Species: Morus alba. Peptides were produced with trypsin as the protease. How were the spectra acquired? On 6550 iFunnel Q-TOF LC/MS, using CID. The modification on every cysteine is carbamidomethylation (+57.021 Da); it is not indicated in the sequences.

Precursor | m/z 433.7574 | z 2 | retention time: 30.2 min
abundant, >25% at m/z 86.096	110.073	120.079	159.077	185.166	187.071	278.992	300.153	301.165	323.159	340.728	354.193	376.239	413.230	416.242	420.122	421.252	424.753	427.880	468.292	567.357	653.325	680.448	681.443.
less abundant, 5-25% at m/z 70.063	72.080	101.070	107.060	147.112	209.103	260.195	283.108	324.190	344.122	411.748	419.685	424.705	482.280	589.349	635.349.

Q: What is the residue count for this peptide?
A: 8 residues.

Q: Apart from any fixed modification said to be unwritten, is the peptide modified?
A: No, nothing to report.

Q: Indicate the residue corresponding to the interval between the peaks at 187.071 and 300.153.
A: The gap is 113.082, which matches leucine or isoleucine (L/I), residue mass 113.084.

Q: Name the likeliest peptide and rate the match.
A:
1. DALVAHLK (prob. 99%)

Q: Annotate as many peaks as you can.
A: 147.112 y1; 260.195 y2; 468.292 y4; 567.357 y5; 680.448 y6; 340.728 y6^2+; 376.239 y7^2+; 187.071 b2; 300.153 b3; 159.077 a2; 424.753 precursor-H2O^2+; 209.103 int(AH); 421.252 int(LVAH); 72.080 imm V; 86.096 imm L/I; 110.073 imm H

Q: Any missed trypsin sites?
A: No, none.